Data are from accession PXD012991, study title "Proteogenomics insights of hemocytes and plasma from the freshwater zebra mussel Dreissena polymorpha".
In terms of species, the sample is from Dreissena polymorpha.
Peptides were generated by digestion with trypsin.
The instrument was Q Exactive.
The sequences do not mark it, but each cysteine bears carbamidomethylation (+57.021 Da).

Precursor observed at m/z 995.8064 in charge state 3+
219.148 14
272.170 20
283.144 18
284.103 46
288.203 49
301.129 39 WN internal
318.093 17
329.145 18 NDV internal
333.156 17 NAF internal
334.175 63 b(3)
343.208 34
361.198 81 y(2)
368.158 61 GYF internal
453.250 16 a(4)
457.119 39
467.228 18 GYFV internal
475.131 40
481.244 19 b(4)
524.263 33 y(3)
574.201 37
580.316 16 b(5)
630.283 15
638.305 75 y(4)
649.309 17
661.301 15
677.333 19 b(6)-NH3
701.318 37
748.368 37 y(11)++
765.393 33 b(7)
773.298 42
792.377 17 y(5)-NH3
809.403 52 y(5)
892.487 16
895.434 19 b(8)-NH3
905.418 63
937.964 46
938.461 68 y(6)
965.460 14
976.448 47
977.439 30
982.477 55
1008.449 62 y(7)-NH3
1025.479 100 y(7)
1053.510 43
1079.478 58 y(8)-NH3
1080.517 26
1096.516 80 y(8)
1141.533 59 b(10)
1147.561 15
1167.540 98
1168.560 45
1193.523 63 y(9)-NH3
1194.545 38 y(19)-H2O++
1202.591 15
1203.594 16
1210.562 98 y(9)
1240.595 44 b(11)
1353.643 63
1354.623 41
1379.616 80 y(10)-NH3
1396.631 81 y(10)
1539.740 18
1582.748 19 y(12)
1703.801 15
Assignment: LGYFVNAFNDVYSVWNASEK[Carbamyl]NYWR
Assignment confidence: probable, 90%
Mods: carbamylation on K20
Formula: C140H189N35O39
Precursor error: +3.1 ppm
Bonds covered: 17 of 23
Protein match: Transcobalamin-like C-terminal domain-containing protein (DPMN_089122, A0A9D4KVD0)
Protein positions: 86-109
Organism: Dreissena polymorpha
Residues whose order the peaks leave open: L1-Y3, N6-A7, F8-D10, W23-R24